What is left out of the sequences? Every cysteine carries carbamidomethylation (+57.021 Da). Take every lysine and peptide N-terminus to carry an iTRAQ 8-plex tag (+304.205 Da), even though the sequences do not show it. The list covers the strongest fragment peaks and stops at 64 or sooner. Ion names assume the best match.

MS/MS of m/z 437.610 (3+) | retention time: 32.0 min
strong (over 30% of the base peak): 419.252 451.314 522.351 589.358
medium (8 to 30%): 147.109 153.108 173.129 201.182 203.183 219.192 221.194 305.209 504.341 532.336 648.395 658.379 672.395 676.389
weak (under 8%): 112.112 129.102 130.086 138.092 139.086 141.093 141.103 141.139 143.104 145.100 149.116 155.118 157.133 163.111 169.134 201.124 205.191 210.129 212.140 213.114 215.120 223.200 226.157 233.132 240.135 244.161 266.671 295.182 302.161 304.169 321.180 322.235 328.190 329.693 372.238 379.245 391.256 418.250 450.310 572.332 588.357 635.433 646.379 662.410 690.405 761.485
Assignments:
* 451.31 = y1+ +K
* 522.35 = y2+ +A
* 635.43 = y3+ +I
* 419.25 = b1+ +N
* 532.34 = b2+ +L
* 589.36 = b3+ +G
* 676.39 = b4+ +S
* 572.33 = b3-NH3+
* 658.38 = b4-H2O+
* 391.26 = a1+
* 504.34 = a2+
* 648.40 = a4+
* 173.13 = int. SI-CO
* 201.12 = int. SI
* 305.21 = cleaved tag
Match: NLGSIAK
ID confidence: almost certain, 99%
Also possible: none in contention
Formula: C44[13C]14H103N15[15N]2O16
Backbone bonds with an ion: 6 of 6
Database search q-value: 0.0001
Precursor neutral mass: 1309.808 Da

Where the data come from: The sample was obtained from Capra hircus. The sample: strain: Anhui white goat; material: ovary; itraq mix: prepubertal and pubertal ovaries. The digesting enzyme was trypsin. Mass spectrometer: Q Exactive HF.